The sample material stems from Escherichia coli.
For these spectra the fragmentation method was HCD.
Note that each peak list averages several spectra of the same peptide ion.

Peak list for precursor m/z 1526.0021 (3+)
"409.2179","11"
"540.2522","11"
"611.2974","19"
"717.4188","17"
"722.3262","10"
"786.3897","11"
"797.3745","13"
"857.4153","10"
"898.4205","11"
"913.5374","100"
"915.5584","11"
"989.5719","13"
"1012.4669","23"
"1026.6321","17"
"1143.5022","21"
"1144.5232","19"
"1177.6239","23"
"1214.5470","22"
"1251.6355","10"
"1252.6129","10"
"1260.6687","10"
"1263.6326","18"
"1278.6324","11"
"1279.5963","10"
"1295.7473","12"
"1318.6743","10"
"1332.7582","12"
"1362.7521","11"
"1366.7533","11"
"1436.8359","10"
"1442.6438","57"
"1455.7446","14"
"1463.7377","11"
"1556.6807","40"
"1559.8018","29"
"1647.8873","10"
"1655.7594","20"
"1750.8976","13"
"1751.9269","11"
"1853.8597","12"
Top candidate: TIPHLWQIC[+57.0215]EDMTEVC[+57.0215]PDATMLN[+0.9840]YVN[+0.9840]PMAMNTWAMYAR
Confidence in the match: probable, 90%
Competing matches: -
Source protein: Alpha-galactosidase (melA, P06720); Location: 126-163
Fragment assignments:
m/z 1442.6438: y12
m/z 1012.4669: y8
m/z 1214.5470: y10
m/z 1143.5022: y9
m/z 1144.5232: y9 iso1
m/z 611.2974: y5
m/z 797.3745: y6
m/z 989.5719: b8
m/z 1853.8597: b15
m/z 540.2522: y4
m/z 1278.6324: b10
m/z 409.2179: y3
m/z 898.4205: y7